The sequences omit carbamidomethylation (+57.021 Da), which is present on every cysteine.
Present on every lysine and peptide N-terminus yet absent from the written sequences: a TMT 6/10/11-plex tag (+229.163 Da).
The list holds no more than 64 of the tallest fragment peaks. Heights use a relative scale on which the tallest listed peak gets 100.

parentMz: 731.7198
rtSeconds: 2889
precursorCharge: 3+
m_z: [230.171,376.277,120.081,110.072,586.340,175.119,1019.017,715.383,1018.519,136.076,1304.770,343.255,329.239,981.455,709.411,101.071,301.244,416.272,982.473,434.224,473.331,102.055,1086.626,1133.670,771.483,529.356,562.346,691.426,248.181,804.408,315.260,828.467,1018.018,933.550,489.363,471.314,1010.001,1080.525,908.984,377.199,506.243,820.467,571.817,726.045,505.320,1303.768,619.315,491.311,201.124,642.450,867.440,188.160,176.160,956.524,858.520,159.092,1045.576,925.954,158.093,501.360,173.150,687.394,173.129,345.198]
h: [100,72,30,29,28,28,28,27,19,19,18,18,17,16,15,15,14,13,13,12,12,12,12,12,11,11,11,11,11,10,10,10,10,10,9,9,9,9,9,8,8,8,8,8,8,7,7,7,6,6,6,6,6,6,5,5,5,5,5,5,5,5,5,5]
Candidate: LQDEIQNMKEEMAR [almost certain]
PTMs: only the fixed ones; Chemical formula: C86[13C]8H159N23[15N]2O30S2; Monoisotopic mass: 2192.1335 Da; Precursor error: +1.8 ppm; Matched intensity: 37%; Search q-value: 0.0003; Protein: Vimentin (VIM, P08670); Position in protein: 365-378; Organism: Homo sapiens; Residues the ladder does not order: N7-E10, M12-A13
Assigned peaks:
immonium Q: 101.071
immonium E: 102.055
y1-NH3: 158.093
y1: 175.119
tag ion: 230.171
a1: 315.260
b1: 343.255
y3: 377.199
b2: 471.314
y4: 506.243
b3: 586.340
y8++: 619.315
b4: 715.383
p-NH3+++: 726.045
y11++: 804.408
b5: 828.467
b11++: 908.984
y13++: 925.954
b6: 956.524

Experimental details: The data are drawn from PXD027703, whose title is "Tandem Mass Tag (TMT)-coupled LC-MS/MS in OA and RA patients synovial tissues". The sample originates from Homo sapiens. Recorded for this sample: run type: fraction series; material: synovial tissue; mixed groups: rheumatoid arthritis pools and osteoarthritis pools; extract: high pH reversed-phase peptide fraction. The digestion used trypsin. Instrument: Q Exactive, HCD.